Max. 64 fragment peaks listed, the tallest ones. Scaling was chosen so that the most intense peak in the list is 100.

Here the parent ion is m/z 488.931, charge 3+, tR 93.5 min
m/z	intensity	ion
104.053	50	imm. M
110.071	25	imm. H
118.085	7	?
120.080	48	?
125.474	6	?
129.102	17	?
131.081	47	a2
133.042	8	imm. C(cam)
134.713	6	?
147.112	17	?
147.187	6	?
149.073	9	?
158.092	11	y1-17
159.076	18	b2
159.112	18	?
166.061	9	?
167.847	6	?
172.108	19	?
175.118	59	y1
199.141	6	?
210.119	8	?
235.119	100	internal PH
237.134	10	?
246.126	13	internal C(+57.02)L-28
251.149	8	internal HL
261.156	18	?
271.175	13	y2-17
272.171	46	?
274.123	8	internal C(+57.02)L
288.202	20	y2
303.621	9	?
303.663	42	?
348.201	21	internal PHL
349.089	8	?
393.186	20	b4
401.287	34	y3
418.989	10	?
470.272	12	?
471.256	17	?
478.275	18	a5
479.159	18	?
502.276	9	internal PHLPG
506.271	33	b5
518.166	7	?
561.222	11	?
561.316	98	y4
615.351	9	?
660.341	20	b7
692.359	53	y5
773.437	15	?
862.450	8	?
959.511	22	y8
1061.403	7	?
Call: SAPHLPGLMC(+57.02)LLR
Match confidence: high
Elemental formula: C64H109N19O16S2
Cleavages seen: 9 of 12
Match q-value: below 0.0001
Source protein: Proline-, glutamic acid- and leucine-rich protein 1 (PELP1, Q8IZL8)
Protein positions: 62-74
Species: Homo sapiens

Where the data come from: Organisms in this study: Caenorhabditis elegans and Homo sapiens. Digest: trypsin. Data were collected with HCD fragmentation on Q Exactive HF.